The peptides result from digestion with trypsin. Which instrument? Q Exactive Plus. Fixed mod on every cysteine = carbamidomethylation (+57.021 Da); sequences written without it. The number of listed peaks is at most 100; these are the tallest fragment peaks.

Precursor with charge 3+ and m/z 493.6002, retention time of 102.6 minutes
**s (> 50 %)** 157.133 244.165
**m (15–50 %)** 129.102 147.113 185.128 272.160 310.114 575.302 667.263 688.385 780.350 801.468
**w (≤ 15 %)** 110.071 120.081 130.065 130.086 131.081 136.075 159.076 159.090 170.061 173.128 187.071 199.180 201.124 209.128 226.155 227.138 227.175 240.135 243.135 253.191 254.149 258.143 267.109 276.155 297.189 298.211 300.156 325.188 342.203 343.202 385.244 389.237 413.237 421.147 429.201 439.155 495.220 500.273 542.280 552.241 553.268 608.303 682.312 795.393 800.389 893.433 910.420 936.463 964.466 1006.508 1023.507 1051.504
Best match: ALSAILDIEHGDPK
Posterior probability: 99%
Explained intensity: 63%
Backbone bonds with an ion: 10 of 13
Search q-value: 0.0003
Observed mass: 1477.779 Da
Stretches of unproven order: A1-L2, H10-D12
Peak assignments:
ion	m/z
a2	157.133
y2	244.165
b2	185.128
y1-H2O	129.102
b3	272.160
y1	147.113
internal-HGD	310.114
y2-H2O	226.155
y9	1023.507
internal-IL-CO	199.180
y8	910.420
b3-H2O	254.149
internal-SA	159.076
y1-NH3	130.086
internal-EHGD	439.155
internal-SA-CO	131.081
imm. H	110.071
internal-IL	227.175
y7	795.393
internal-AILD	413.237
internal-LSAI	385.244
internal-IE	243.135
y5	553.268
b4-H2O	325.188
y2-NH3	227.138
y6	682.312
internal-ILD	342.203
internal-LS	201.124
b4	343.202
internal-DIEH	495.220
internal-EH	267.109
internal-LS-CO	173.128
Further peaks fit a co-eluting peptide: ALILGELEK/2 at m/z 493.30, with y2 276.155, b3 298.211, y3 389.237, y5 575.302, y6 688.385, y7 801.468